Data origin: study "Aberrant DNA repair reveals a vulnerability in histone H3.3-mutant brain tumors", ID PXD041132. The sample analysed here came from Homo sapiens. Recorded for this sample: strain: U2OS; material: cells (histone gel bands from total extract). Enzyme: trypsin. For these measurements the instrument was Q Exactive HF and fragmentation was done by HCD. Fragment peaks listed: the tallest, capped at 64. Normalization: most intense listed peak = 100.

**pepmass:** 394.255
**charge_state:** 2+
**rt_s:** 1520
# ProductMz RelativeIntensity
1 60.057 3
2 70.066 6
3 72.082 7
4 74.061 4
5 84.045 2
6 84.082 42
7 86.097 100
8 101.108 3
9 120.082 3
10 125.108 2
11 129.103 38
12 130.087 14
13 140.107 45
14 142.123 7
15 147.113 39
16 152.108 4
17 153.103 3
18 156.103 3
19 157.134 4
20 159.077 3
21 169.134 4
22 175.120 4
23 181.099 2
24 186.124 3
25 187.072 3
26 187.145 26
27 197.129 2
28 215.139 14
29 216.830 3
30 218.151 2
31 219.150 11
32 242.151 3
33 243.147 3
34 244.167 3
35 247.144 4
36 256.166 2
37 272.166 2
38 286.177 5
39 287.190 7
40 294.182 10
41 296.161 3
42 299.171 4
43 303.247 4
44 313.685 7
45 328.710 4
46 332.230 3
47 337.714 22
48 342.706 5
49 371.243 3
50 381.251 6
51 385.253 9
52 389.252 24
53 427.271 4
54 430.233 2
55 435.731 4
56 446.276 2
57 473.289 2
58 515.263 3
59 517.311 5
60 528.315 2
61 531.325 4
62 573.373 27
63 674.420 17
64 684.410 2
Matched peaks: 74.06 = T immonium | 84.08 = K-NH3 immonium | 86.10 = L/I immonium | 101.11 = K immonium | 129.10 = y1-H2O | 130.09 = y1-NH3 | 147.11 = y1 | 186.12 = int(GK) | 187.15 = a2 | 197.13 = b2-H2O | 215.14 = b2 | 242.15 = int(K[Propionyl]G) | 243.15 = int(GGK) | 286.18 = int(TK[Propionyl]) | 287.19 = y5++ | 299.17 = int(K[Propionyl]GG) | 328.71 = y6-H2O++ | 332.23 = y3 | 337.71 = y6++ | 371.24 = y4-H2O | 381.25 = b3-H2O | 385.25 = prec-H2O++ | 389.25 = y4 | 573.37 = y5 | 674.42 = y6
Candidate: LTK[Propionyl]GGKK (strong, 90%)
Elemental formula: C35H66N10O10
Calculated monoisotopic mass: 786.4963 Da
Share of listed intensity explained: 69%
Bonds covered: 5 of 6
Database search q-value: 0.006
Source protein: Small ribosomal subunit protein eS1 (RPS3A, P61247)
Protein positions: 9-15
Species: Homo sapiens
Residues whose order the peaks leave open: G5-K6